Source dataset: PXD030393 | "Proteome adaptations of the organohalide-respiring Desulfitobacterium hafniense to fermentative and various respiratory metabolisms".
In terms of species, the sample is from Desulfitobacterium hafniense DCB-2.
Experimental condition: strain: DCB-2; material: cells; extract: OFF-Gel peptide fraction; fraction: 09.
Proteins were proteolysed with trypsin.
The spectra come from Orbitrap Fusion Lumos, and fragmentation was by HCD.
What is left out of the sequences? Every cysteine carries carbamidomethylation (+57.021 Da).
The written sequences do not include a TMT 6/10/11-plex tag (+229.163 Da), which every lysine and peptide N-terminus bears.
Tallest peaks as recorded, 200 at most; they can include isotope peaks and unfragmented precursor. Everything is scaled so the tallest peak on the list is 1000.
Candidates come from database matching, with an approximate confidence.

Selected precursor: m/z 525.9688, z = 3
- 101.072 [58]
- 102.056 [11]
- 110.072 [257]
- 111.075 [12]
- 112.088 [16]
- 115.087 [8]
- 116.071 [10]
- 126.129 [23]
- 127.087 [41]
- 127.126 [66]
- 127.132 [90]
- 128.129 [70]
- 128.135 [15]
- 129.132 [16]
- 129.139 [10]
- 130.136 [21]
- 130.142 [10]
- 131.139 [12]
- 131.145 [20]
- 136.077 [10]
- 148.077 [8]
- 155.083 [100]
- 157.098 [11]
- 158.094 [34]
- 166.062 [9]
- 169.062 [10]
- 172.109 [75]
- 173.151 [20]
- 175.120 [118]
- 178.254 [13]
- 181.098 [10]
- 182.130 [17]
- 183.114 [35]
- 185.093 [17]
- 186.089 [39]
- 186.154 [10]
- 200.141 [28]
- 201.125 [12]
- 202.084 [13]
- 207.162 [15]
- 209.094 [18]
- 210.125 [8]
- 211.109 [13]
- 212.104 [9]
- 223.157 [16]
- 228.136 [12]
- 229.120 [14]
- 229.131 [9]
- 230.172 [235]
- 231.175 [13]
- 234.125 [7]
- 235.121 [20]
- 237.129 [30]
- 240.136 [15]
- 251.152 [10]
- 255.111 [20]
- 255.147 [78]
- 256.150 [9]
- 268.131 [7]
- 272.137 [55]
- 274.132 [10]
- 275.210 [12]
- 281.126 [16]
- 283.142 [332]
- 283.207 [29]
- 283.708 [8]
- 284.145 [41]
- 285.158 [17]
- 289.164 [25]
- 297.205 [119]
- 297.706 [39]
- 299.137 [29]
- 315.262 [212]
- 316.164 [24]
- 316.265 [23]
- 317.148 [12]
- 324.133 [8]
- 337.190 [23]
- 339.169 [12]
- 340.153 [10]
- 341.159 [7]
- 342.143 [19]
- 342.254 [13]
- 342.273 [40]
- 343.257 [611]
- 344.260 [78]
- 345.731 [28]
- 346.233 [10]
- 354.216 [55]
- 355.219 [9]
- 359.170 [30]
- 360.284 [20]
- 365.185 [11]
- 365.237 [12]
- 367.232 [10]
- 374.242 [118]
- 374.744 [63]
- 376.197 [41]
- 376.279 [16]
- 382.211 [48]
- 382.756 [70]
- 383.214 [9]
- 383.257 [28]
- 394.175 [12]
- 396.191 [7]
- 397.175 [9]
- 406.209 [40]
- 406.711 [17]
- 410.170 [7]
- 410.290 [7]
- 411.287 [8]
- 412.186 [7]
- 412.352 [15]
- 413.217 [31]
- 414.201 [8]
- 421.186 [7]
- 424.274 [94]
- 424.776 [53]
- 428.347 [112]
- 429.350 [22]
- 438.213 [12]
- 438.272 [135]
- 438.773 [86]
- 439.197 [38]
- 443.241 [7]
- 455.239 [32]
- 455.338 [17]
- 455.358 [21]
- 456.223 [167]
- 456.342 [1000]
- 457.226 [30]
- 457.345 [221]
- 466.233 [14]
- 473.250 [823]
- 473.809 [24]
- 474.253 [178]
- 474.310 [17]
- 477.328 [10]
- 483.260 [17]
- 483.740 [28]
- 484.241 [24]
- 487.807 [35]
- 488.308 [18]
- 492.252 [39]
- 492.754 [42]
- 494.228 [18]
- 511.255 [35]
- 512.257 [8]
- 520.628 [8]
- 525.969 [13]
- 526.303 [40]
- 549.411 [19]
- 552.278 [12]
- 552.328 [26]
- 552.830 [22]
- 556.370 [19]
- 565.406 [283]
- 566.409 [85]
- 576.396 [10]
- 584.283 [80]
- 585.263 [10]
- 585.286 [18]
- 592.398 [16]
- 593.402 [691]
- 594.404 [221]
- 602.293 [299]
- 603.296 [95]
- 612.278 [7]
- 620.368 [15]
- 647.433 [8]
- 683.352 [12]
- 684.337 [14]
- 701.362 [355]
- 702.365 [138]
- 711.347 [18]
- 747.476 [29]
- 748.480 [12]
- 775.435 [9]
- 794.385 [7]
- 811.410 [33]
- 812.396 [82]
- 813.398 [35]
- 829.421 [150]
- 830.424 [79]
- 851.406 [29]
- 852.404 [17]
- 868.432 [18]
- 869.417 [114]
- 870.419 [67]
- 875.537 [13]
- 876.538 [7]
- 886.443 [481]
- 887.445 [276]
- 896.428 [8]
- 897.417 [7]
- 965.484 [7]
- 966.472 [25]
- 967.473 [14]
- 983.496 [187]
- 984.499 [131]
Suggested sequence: IIHPGQVEPSNR
Chance of being right: 0.99
Formula: C66[13C]4H115N20[15N]O20
Mass error: +7.2 ppm
Bonds covered: 11 of 11
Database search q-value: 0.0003
Organism: Desulfitobacterium hafniense
Observed mass: 1574.885 Da
Residues whose order the peaks leave open: none
Peak annotations:
456.342 → b2
473.250 → y4
593.402 → b3
343.257 → b1
886.443 → y8
701.362 → y6
283.142 → int. PGQ
602.293 → y5
565.406 → a3
887.445 → y8 iso1
110.072 → immonium H
230.172 → cleaved tag
457.345 → b2 iso1
594.404 → b3 iso1
315.262 → a1
983.496 → y9
474.253 → y4 iso1
456.223 → y4-NH3
829.421 → y7
702.365 → y6 iso1
438.272 → b6++
984.499 → y9 iso1
297.205 → b3++
374.242 → b5++
175.120 → y1
869.417 → y8-NH3
428.347 → a2
155.083 → int. PG
603.296 → y5 iso1
127.132 → reporter ion
438.773 → b6++ iso1
566.409 → a3 iso1
812.396 → y7-NH3
584.283 → y5-H2O
830.424 → y7 iso1
344.260 → b1 iso1
128.129 → reporter ion
870.419 → y8-NH3 iso1
127.126 → reporter ion
374.744 → b5++ iso1
101.072 → immonium Q
272.137 → y2-NH3
382.211 → int. PGQV
492.754 → y9++ iso1
284.145 → int. PGQ iso1
376.197 → y3
127.087 → int. PG-CO
406.209 → y7-H2O++
297.706 → b3++ iso1
186.089 → int. GQ
492.252 → y9++
511.255 → int. PGQVE
487.807 → b7++
813.398 → y7-NH3 iso1
158.094 → y1-NH3
811.410 → y7-H2O
455.239 → y4-H2O
237.129 → y4++
457.226 → y4-NH3 iso1
359.170 → y3-NH3
299.137 → int. PSN
747.476 → b5
483.740 → y9-NH3++
345.731 → b4++
200.141 → int. QV-CO
552.328 → b8++
289.164 → y2
966.472 → y9-NH3
484.241 → y9-NH3++ iso1
316.265 → a1 iso1
126.129 → reporter ion
552.830 → b8++ iso1
429.350 → a2 iso1
130.136 → reporter ion
235.121 → int. HP
131.145 → reporter ion
488.308 → b7++ iso1
868.432 → y8-H2O
585.286 → y5-H2O iso1
285.158 → int. GQV
185.093 → int. PS
406.711 → y7-H2O++ iso1
223.157 → int. IH-CO
281.126 → int. PSN-H2O
112.088 → immonium R-NH3
129.132 → reporter ion
128.135 → reporter ion
229.120 → int. VE
967.473 → y9-NH3 iso1
684.337 → y6-NH3
202.084 → int. SN
231.175 → cleaved tag iso1
211.109 → int. VE-H2O
525.969 → precursor+++
875.537 → b6
201.125 → int. VE-CO
228.136 → int. QV
365.237 → b5-H2O++
683.352 → y6-H2O
111.075 → immonium H iso1
131.139 → reporter ion
748.480 → b5 iso1
157.098 → int. PS-CO
102.056 → immonium E
251.152 → int. IH
346.233 → b4++ iso1
129.139 → reporter ion
130.142 → reporter ion
585.263 → y5-NH3
383.214 → int. PGQV iso1
414.201 → int. GQVE
512.257 → int. PGQVE iso1
965.484 → y9-H2O
876.538 → b6 iso1